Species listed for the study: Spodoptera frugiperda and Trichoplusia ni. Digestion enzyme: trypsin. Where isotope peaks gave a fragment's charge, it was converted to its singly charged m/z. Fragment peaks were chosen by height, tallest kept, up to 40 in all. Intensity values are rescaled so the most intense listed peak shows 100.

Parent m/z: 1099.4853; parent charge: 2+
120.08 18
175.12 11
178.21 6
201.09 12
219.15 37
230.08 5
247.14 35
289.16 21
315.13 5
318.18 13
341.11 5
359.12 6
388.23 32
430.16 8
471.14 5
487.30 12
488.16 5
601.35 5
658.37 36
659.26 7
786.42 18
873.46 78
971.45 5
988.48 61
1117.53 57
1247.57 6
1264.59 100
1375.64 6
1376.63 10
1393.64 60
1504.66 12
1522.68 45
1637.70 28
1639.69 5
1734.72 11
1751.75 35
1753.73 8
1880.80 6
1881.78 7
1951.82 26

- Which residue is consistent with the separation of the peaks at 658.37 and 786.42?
  With a residue mass of 128.06, glutamine (Q) matches the gap of 128.05.

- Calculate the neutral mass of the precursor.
  First m/z − 1.00728, then × 2: 2196.956 Da.

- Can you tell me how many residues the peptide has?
  Peptide length = 19 residues.

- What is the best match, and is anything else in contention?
  FVAENDEEFEDSQGNVVNR
Reliability: high

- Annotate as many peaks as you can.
  120.08 immonium F; 175.12 y1; 201.09 int AE; 219.15 a2; 247.14 b2; 289.16 y2; 315.13 int AEN; 318.18 b3; 341.11 int END-18; 359.12 int END; 388.23 y3; 430.16 int AEND; 487.30 y4; 488.16 int ENDE; 601.35 y5; 658.37 y6; 659.26 b6-17; 786.42 y7; 873.46 y8; 971.45 y9-17; 988.48 y9; 1117.53 y10; 1247.57 y11-17; 1264.59 y11; 1375.64 y12-18; 1393.64 y12; 1504.66 y13-18; 1522.68 y13; 1637.70 y14; 1734.72 y15-17; 1751.75 y15; 1880.80 y16; 1951.82 y17